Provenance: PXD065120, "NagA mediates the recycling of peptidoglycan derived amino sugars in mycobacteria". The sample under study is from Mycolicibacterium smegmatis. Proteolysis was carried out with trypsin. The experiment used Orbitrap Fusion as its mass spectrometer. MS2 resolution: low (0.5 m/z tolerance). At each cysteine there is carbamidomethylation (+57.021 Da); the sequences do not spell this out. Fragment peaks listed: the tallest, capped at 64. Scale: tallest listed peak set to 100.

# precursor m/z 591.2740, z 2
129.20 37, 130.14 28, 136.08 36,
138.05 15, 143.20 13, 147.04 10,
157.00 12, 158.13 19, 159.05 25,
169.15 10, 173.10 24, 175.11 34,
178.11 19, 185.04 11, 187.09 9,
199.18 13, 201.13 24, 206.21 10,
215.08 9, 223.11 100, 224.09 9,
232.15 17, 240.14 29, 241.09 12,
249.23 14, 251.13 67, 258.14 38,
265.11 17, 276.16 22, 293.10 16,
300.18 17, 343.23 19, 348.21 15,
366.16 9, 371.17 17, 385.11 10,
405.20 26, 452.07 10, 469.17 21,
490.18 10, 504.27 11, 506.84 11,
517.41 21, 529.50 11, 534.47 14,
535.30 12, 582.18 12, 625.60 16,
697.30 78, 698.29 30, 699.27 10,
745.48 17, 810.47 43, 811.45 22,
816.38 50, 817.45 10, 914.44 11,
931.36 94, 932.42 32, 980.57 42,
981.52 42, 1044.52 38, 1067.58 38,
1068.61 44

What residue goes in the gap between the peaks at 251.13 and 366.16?
The gap equals 115.03 and corresponds to aspartate (D), which has a residue mass of 115.03.

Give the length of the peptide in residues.
9 residues.

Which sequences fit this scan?
HLDAFEYMR (secure, 99%)

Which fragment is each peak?
223.11 (a2), 931.36 (y7), 251.13 (b2), 816.38 (y6), 1044.52 (y8), 136.08 (imm. Y), 175.11 (y1), 932.42 (y7 13C), 469.17 (y3), 158.13 (y1-NH3), 348.21 (b3-H2O), 157.00 (y1-H2O), 582.18 (p-H2O^2), 817.45 (y6 13C), 366.16 (b3)

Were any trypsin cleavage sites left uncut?
Count: 0.

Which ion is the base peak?
At m/z 223.11: a2, corresponding to the first 2 residues (HL), charge 1+, minus CO.